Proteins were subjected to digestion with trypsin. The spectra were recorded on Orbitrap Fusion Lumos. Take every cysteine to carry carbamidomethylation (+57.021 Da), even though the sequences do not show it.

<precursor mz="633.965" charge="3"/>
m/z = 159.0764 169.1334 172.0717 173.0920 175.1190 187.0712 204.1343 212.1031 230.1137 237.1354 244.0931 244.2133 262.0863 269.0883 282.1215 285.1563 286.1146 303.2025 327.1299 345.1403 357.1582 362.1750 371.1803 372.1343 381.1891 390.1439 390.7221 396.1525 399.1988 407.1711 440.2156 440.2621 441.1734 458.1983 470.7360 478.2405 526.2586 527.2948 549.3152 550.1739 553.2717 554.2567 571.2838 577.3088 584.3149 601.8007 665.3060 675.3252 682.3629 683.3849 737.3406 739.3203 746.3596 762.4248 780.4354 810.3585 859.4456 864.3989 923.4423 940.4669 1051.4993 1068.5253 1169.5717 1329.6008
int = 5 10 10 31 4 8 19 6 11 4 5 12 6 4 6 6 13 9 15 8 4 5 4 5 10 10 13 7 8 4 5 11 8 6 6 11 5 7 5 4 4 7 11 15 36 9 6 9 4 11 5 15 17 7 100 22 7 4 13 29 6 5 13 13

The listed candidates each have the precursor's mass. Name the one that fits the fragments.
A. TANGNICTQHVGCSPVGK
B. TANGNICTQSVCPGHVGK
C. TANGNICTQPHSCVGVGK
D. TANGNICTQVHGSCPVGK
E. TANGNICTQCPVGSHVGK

Chosen: E (TANGNICTQCPVGSHVGK). Ion types: b and y; matched: 12 for A, 13 for B, 12 for C, 12 for D and 18 for E.

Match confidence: confident
Ions assigned: 204.1343 y2 +GK | 303.2025 y3 +V | 440.2621 y4 +H | 527.2948 y5 +S | 584.3149 y6 +G | 683.3849 y7 +V | 780.4354 y8 +P | 390.7221 y8²⁺ | 940.4669 y9 +C | 470.7360 y9²⁺ | 1068.5253 y10 +Q | 1169.5717 y11 +T | 1329.6008 y12 +C | 665.3060 y12²⁺ | 864.3989 y16²⁺ | 173.0920 b2 +TA | 458.1983 b5 +NGN | 571.2838 b6 +I | 762.4248 y8-H2O | 923.4423 y9-NH3 | 1051.4993 y10-NH3 | 526.2586 y10-NH3²⁺ | 327.1299 b4-NH3 | 441.1734 b5-NH3 | 553.2717 b6-H2O | 554.2567 b6-NH3 | 172.0717 internal NG | 212.1031 internal TQ-H2O | 230.1137 internal TQ | 237.1354 internal HV | 262.0863 internal CT | 282.1215 internal GSH | 285.1563 internal GNI | 286.1146 internal NGN | 357.1582 internal CPV | 372.1343 internal CTQ-H2O | 381.1891 internal VGSH | 390.1439 internal CTQ | 399.1988 internal NGNI | 478.2405 internal PVGSH | 550.1739 internal CTQC | 577.3088 internal PVGSHV
Likely also present: DAGTIAGM[Oxidation]NVM[Oxidation]R (2+, m/z 634.29): 175.1190 y1 | 187.0712 b2 | 244.0931 b3 | 345.1403 b4 | 739.3203 y6 | 810.3585 y7